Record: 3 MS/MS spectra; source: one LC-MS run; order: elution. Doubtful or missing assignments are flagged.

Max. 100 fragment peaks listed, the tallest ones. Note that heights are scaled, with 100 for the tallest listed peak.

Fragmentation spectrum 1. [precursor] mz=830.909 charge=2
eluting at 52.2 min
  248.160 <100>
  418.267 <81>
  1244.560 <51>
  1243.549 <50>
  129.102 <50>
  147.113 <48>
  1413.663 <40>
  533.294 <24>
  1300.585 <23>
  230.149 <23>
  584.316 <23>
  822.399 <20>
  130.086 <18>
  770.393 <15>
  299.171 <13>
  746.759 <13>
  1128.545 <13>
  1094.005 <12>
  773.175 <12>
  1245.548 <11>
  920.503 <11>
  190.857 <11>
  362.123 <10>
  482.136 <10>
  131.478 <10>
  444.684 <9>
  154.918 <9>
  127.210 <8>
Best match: RGQIEGQETD[Methyl]DGLTK
Estimated confidence: unlikely, 30%
Lower-ranked matches: RGQIEGQE[Methyl]TDDGLTK, unlikely, 10%
Too few site-determining ions to place the modification firmly.
Fragment assignments, taking the likeliest candidate: y2 248.160, y4 418.267, b11 iso1 1244.560, b11 1243.549, y1-H2O 129.102, y1 147.113, b13 1413.663, y5 533.294, b12 1300.585, y2-H2O 230.149, b5 584.316, prec-NH3^2 822.399, y1-NH3 130.086, GQI internal 299.171, b10 1128.545

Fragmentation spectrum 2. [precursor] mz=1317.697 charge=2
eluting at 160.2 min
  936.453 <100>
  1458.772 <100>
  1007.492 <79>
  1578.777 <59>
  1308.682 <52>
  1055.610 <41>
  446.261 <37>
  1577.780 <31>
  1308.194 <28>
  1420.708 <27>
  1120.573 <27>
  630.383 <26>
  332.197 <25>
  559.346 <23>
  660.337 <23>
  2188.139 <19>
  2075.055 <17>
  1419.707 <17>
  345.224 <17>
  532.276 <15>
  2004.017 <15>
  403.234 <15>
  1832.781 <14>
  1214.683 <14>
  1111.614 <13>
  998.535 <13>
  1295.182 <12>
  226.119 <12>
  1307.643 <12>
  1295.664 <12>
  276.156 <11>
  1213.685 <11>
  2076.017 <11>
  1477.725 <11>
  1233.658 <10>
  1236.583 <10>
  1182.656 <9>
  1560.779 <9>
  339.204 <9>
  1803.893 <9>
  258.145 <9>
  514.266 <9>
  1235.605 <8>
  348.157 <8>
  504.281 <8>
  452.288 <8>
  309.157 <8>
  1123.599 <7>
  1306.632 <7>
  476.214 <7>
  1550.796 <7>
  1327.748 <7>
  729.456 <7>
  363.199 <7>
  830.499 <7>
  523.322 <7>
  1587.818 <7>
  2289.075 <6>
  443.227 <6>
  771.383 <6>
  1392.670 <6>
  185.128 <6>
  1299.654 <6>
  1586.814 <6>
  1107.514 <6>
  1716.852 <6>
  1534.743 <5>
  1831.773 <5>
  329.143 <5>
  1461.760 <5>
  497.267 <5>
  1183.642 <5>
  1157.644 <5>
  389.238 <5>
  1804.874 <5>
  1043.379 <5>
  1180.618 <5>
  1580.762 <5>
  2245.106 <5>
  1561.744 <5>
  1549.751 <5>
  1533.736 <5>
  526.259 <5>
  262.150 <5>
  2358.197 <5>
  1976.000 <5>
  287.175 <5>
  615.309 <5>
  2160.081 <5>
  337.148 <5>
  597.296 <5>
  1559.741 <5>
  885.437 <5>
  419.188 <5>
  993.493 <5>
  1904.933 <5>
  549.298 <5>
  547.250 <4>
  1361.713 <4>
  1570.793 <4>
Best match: C[Carbamidomethyl]LNGLRETYQALGTPGSSVAVAIQ[Deamidated]K
Estimated confidence: possible, 55%
Lower-ranked matches: C[Carbamidomethyl]LNGLRETYQALGTPGSSVAVAIQK at M+1, unlikely, 10%
The extra dalton could be deamidation or an isotope peak.
Fragment assignments, taking the likeliest candidate: prec-H2O^2 1308.682, b14 1577.780, b12 iso1 1420.708, y6 630.383, y5 559.346, b12 1419.707, b11 iso1 1307.643, y2 276.156, b20 2076.017, y2-H2O 258.145, b10 1235.605, b11 1306.632, y7 729.456, b9 1107.514, y3 389.238, b14-H2O 1559.741

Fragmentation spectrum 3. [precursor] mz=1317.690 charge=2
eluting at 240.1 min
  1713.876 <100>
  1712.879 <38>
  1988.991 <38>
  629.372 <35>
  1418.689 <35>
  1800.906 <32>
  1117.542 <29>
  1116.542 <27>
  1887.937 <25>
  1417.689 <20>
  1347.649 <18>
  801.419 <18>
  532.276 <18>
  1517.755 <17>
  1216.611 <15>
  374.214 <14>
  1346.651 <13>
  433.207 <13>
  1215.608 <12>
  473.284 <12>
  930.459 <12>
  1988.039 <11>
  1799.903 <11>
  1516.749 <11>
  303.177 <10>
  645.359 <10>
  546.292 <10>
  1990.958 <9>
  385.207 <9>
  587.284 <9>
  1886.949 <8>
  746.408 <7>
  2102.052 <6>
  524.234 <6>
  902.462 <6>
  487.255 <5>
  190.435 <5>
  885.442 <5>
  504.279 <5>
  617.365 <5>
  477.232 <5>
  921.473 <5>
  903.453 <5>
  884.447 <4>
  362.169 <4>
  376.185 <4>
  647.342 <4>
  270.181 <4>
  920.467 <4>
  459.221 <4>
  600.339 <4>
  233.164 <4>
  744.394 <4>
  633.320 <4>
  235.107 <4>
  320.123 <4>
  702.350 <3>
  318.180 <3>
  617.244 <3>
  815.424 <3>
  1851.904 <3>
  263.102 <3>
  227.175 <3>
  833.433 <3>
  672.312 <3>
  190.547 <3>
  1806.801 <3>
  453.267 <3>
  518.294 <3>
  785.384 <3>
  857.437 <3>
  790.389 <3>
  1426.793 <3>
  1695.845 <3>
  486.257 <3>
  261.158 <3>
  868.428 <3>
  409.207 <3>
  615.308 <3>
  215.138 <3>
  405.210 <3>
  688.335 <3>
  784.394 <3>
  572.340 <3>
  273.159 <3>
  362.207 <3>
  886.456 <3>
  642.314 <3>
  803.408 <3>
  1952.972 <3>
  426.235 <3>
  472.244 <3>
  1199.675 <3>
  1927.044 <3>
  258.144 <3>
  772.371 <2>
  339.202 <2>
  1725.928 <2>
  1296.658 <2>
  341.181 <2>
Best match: GLVDFITSSPVVAMVWEGDGVVAGAR at M+2
Estimated confidence: probable, 90%
Molecular formula: C118H186N30O36S | Matched intensity: 70% | Backbone bonds with an ion: 19 of 25
Fragment assignments: y17 iso1 1713.876, y17 1712.879, y7 629.372, y14 iso1 1418.689, y18 iso1 1800.906, y11 iso1 1117.542, y11 1116.542, y19 iso1 1887.937, y14 1417.689, y13 iso1 1347.649, y9 801.419, b5 532.276, y15 iso1 1517.755, y12 iso1 1216.611, y4 374.214, y13 1346.651, y12 1215.608, y5 473.284, y10 930.459, y18 1799.903, y15 1516.749, y3 303.177, b6 645.359, b4 385.207, y19 1886.949, b7 746.408, b9-H2O 902.462, a5 504.279, a6 617.365, DFIT internal 477.232, b9 iso1 921.473, VDF internal 362.169, DFI internal 376.185, b3 270.181, b9 920.467, y8 744.394, b8-H2O 815.424, b8 833.433, y17-NH3 1695.845, y9-NH3 784.394, FIT internal 362.207

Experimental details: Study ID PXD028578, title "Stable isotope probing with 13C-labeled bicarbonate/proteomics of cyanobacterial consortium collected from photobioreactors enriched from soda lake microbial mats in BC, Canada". Cell pellets lysed in SDT buffer with bead beating and heating; FASP tryptic digestion; nanoLC on 50 cm PepMap C18 column, 260 min gradient, Q Exactive Plus Orbitrap; 13C/12C of peptides by Calis-p. Sample conditions: organism: cyanobacterial consortium (Candidatus Phormidium alkaliphilum with heterotrophic bacteria); material: cell pellet; treatment: 13C-bicarbonate (2% 13C); setting: stirred photobioreactor, 16:8 h light:dark. Proteins were proteolysed with trypsin. Peptides were fragmented with HCD.